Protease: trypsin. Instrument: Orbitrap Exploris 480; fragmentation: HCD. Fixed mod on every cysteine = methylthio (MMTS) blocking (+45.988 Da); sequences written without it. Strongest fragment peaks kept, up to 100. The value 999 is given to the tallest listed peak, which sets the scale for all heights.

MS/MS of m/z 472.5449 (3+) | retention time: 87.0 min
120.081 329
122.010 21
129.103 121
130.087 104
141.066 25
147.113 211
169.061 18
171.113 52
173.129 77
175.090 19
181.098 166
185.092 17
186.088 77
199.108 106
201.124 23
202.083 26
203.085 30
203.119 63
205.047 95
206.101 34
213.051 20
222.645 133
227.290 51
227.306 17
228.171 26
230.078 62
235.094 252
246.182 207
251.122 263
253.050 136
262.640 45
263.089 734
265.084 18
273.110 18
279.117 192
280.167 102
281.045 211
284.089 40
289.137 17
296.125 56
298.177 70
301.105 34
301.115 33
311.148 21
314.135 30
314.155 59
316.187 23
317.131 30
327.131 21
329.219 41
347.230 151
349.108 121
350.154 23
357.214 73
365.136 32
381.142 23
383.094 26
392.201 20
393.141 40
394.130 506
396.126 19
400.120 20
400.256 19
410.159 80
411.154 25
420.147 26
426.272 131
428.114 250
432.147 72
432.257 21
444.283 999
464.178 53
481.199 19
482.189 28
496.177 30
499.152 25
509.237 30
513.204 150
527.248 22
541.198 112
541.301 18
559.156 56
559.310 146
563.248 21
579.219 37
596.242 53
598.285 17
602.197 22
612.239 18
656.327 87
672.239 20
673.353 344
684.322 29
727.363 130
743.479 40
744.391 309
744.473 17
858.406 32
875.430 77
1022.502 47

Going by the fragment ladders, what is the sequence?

Given a precursor m/z of 472.5449 and a charge of 3+, the neutral mass equals 1414.613 Da.

y series | from C-terminus | start H2O + H+ (19.018):
y1 147.113: +128.095 = K
y2 246.182: +99.069 = V
y3 347.230: +101.048 = T
y4 444.283: +97.053 = P
y5 559.310: +115.027 = D
y6 673.353: +114.043 = N
y7 744.391: +71.038 = A
y8 875.430: +131.039 = M
y9 1022.502: +147.072 = F
Spacing between the final y ion and MH+: 393.12 = a gap that this step does not resolve

b series, N-terminal end first, starting from the mass of a proton (1.007):
b2 263.089: +262.082 = maybe C(+45.99) + L/I, or D + F, or D + M(+15.99), or M + M; order not shown
b3 394.130: +131.041 = M
b4 541.198: +147.068 = F
b5 672.239: +131.041 = M

Sequence with mass gaps: <gap 262.082>MFMANDPTVK.

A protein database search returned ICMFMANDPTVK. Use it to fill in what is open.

262.082: IC[+45.9877], 262.081 by calculation
Whole peptide: calculated 1414.612 Da, measured 1414.613.

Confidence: very high, 99%
Labelled peaks: 147.113 = y1; 246.182 = y2; 347.230 = y3; 444.283 = y4; 222.645 = y4^2; 559.310 = y5; 673.353 = y6; 744.391 = y7; 875.430 = y8; 1022.502 = y9; 263.089 = b2; 394.130 = b3; 541.198 = b4; 672.239 = b5; 129.103 = y1-H2O; 130.087 = y1-NH3; 228.171 = y2-H2O; 329.219 = y3-H2O; 426.272 = y4-H2O; 541.301 = y5-H2O; 656.327 = y6-NH3; 727.363 = y7-NH3; 858.406 = y8-NH3; 235.094 = a2; 513.204 = a4; 171.113 = internal-PT-CO; 173.129 = internal-TV-CO; 175.090 = internal-MA-CO; 181.098 = internal-PT-H2O; 186.088 = internal-AN; 199.108 = internal-PT; 201.124 = internal-TV; 202.083 = internal-ND-CO; 203.085 = internal-MA; 230.078 = internal-ND; 251.122 = internal-MF-CO; 253.050 = internal-CM-CO; 279.117 = internal-MF; 280.167 = internal-PTV-H2O; 281.045 = internal-CM; 296.125 = internal-DPT-H2O; 298.177 = internal-PTV; 301.115 = internal-AND; 314.135 = internal-DPT; 317.131 = internal-MAN; 327.131 = internal-NDP; 350.154 = internal-FMA; 410.159 = internal-MFM; 428.114 = internal-CMF; 559.156 = internal-CMFM; 120.081 = Imm-F